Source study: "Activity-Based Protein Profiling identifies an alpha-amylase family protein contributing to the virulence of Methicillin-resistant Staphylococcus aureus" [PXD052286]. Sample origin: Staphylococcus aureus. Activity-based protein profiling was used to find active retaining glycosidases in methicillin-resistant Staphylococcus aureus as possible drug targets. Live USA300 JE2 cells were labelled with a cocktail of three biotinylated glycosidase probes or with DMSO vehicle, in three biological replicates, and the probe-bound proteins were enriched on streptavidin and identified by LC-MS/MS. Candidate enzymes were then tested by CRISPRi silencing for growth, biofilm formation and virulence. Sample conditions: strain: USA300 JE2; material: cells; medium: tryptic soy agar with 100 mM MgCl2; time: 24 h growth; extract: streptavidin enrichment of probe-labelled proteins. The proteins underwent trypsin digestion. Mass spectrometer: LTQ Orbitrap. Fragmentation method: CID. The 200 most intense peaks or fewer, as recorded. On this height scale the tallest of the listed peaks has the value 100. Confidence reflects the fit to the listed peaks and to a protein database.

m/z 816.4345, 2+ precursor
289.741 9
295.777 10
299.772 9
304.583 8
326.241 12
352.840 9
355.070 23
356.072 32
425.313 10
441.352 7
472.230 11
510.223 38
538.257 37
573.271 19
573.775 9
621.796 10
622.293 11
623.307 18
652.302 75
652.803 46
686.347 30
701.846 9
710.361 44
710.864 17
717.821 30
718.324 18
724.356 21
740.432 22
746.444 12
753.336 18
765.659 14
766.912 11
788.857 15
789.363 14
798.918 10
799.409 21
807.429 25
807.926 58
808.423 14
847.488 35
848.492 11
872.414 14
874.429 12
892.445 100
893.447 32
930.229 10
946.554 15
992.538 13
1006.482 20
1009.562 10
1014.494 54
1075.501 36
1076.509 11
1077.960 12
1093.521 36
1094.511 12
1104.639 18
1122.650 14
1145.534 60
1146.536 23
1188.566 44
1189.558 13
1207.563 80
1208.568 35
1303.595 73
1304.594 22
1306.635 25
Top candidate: VILVNSNPATIM(+15.99)TDK
Certainty: 99%
Other contenders: none
PTMs: oxidation on M12 | Elemental formula: C70H122N18O24S | Calculated monoisotopic mass: 1630.8600 Da | Intensity explained: 47% | Bonds covered: 10 of 14 | From protein: Carbamoyl phosphate synthase large chain (carB, P63739) | Protein positions: 44-58 | Precursor neutral mass: 1630.854 Da | Residues whose order the peaks leave open: P8-A9, M12-K15
Peak annotations:
ion	m/z
b3	326.24
b4	425.31
y4	510.22
y10-H2O++	538.26
y5	623.31
y13-NH3++	701.85
y13++	710.36
y13++ 13C	710.86
y6	724.36
b7	740.43
y14++	766.91
precursor-H2O++	807.43
precursor-NH3++	807.93
precursor-NH3++ 13C	808.42
y8-H2O	874.43
y8	892.45
y8 13C	893.45
b10-NH3	992.54
y9	1006.48
b10	1009.56
y10-H2O	1075.50
y10-H2O 13C	1076.51
y10	1093.52
b11-H2O	1104.64
b11	1122.65
y11	1207.56
y11 13C	1208.57
y12	1306.64